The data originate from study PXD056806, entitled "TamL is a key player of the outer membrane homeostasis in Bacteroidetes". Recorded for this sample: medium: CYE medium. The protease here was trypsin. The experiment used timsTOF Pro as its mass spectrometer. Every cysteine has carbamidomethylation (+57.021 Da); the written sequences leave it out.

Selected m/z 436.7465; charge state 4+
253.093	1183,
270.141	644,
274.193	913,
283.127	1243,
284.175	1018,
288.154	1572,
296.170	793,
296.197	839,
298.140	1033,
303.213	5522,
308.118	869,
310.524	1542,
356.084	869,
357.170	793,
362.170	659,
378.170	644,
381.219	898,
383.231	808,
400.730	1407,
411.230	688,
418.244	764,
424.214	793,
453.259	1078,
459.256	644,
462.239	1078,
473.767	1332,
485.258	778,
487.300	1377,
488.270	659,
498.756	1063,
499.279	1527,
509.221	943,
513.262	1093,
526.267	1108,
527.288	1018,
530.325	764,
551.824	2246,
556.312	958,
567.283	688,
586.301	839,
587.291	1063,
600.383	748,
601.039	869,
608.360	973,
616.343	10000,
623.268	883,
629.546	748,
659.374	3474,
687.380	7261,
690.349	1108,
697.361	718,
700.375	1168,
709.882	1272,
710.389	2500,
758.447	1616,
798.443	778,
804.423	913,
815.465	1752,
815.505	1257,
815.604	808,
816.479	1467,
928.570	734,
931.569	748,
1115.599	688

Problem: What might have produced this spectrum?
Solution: VNLDSLSSLKAPTDKR [secure]

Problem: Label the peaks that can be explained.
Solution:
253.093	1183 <?>,
270.141	644 <?>,
274.193	913 <?>,
283.127	1243 <?>,
284.175	1018 <?>,
288.154	1572 <int(SLS)>,
296.170	793 <?>,
296.197	839 <?>,
298.140	1033 <?>,
303.213	5522 <y2>,
308.118	869 <?>,
310.524	1542 <?>,
356.084	869 <?>,
357.170	793 <?>,
362.170	659 <?>,
378.170	644 <?>,
381.219	898 <?>,
383.231	808 <?>,
400.730	1407 <?>,
411.230	688 <?>,
418.244	764 <y3>,
424.214	793 <b4-H2O>,
453.259	1078 <?>,
459.256	644 <?>,
462.239	1078 <?>,
473.767	1332 <?>,
485.258	778 <?>,
487.300	1377 <?>,
488.270	659 <?>,
498.756	1063 <?>,
499.279	1527 <?>,
509.221	943 <?>,
513.262	1093 <?>,
526.267	1108 <?>,
527.288	1018 <?>,
530.325	764 <?>,
551.824	2246 <y10++>,
556.312	958 <b11-NH3++>,
567.283	688 <?>,
586.301	839 <?>,
587.291	1063 <?>,
600.383	748 <?>,
601.039	869 <?>,
608.360	973 <y11++>,
616.343	10000 <y5>,
623.268	883 <?>,
629.546	748 <?>,
659.374	3474 <?>,
687.380	7261 <y6>,
690.349	1108 <?>,
697.361	718 <?>,
700.375	1168 <y13-H2O++>,
709.882	1272 <?>,
710.389	2500 <?>,
758.447	1616 <?>,
798.443	778 <y7-NH3>,
804.423	913 <?>,
815.465	1752 <y7>,
815.505	1257 <?>,
815.604	808 <?>,
816.479	1467 <?>,
928.570	734 <y8>,
931.569	748 <?>,
1115.599	688 <?>

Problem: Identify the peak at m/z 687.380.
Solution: m/z 687.380 is labelled y6, which refers to the last 6 residues (APTDKR), charge 1+.

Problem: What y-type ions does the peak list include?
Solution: y2, y3, y5, y6, y7, y8, y10 and y11.